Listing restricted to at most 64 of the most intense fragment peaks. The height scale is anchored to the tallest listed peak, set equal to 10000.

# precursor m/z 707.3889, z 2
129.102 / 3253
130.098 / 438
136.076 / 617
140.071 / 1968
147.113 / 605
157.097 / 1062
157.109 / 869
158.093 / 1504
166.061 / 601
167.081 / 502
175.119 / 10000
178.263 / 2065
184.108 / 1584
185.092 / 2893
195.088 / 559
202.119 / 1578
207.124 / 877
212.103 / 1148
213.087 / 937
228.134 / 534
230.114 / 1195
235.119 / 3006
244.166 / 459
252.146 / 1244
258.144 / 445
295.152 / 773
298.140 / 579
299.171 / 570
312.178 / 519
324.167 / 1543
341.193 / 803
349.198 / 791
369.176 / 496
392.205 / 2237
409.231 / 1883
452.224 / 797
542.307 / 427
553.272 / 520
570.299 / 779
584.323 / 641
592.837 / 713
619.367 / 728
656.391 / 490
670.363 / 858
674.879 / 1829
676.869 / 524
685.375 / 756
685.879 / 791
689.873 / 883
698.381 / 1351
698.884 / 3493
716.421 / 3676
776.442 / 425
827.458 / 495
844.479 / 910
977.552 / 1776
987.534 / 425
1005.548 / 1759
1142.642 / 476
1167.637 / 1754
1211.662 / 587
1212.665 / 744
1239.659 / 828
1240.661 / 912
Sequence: QTPSRQPPLPHR
Posterior probability: 99%
Precursor error: -0.3 ppm | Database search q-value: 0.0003 | Source protein: KH domain-containing, RNA-binding, signal transduction-associated protein 1 (KHDRBS1, Q07666) | Position in protein: 32-43 | Species: Homo sapiens | Measured neutral mass: 1412.763 Da
Fragment matches: 157.10 is internal PS-CO; 157.11 is y1-H2O; 158.09 is y1-NH3; 167.08 is internal PS-H2O; 175.12 is y1; 185.09 is internal PS; 202.12 is a2; 207.12 is internal PH-CO; 212.10 is b2-H2O; 213.09 is b2-NH3; 230.11 is b2; 235.12 is internal PH; 295.15 is y2-NH3; 299.17 is a3; 312.18 is y2; 341.19 is internal PSR; 392.21 is y3-NH3; 409.23 is y3; 542.31 is a5; 553.27 is b5-NH3; 570.30 is b5; 584.32 is y10-NH3 2+; 592.84 is y10 2+; 619.37 is y5; 698.38 is prec-H2O 2+; 716.42 is y6; 827.46 is y7-NH3; 844.48 is y7; 977.55 is a9; 987.53 is b9-H2O; 1005.55 is b9; 1167.64 is y10-NH3; 1211.66 is a11; 1212.67 is a11 iso1; 1239.66 is b11; 1240.66 is b11 iso1

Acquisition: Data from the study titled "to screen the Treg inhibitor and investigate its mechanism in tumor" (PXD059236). The sample material stems from Homo sapiens. Sample details: strain: HEK293T expressing RUNX1-Clu-Myc; genotype: overexpression of RUNX1-Clu-Myc; treatment: MG132 then Lanatoside C; dose: MG132 5 µM; time: MG132 1 h, then Lanatoside C 6 h. The enzyme used for digestion was trypsin. Mass spectrometer Orbitrap Fusion Lumos, fragmentation HCD.